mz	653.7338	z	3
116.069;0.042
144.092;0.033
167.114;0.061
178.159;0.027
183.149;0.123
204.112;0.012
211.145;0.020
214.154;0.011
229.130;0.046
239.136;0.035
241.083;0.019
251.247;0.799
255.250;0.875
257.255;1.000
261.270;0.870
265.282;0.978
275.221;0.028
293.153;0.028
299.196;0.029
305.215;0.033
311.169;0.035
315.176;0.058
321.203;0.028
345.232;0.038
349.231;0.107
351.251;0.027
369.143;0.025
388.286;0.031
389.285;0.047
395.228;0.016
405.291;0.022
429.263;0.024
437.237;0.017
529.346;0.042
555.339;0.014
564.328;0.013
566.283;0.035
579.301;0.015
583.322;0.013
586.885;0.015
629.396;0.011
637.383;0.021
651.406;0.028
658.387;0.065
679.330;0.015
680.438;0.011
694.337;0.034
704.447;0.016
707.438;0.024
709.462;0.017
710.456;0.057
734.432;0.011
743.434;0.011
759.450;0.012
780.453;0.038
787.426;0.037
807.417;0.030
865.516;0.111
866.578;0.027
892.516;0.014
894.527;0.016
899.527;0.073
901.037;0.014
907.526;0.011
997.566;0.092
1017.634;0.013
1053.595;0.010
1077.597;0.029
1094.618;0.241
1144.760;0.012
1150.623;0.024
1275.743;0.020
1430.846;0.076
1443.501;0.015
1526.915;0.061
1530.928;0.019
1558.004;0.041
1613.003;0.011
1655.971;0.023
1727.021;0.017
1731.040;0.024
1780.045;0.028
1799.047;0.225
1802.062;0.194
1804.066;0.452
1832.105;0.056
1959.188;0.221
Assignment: (tmtpro)-QK(tmtpro)PPLEEQIIR (confidence 90%)
Mods: a TMTpro tag on the N-terminus and a TMTpro tag on K2 | Chemical formula: C76[13C]14H153N19[15N]4O24 | Calculated mass: 1958.1810 Da | Error: -0.7 ppm | Explained intensity: 11% | Backbone bonds with an ion: 6 of 10 | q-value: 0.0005 | Protein: Kinectin 1 (Ktn1, A0A8C2MDD5) | Location: 121-131 | Taxon: Cricetulus griseus | Residues whose order the peaks leave open: P4-L5, Q8-R11
Ion assignments: 305.215 = intact tag, 529.346 = y4+, 586.885 = b5++, 651.406 = b6++, 658.387 = y5+, 787.426 = y6+, 997.566 = y8+, 1077.597 = y9-NH3+, 1094.618 = y9+, 1430.846 = b7+, 1526.915 = y10+, 1959.188 = precursor+

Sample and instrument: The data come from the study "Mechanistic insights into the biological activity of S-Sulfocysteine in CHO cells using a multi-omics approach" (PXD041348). The sample analysed here came from Cricetulus griseus. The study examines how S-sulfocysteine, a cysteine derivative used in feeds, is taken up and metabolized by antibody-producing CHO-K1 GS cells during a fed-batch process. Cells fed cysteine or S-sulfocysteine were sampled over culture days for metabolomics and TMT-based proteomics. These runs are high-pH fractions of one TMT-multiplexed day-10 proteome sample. Conditions of this sample: run type: fraction series; strain: CHO-K1 GS; material: cells; extract: tryptic peptides, high pH reversed-phase fraction; fraction: fraction 3. The digestion used trypsin. Acquisition was done on timsTOF Pro.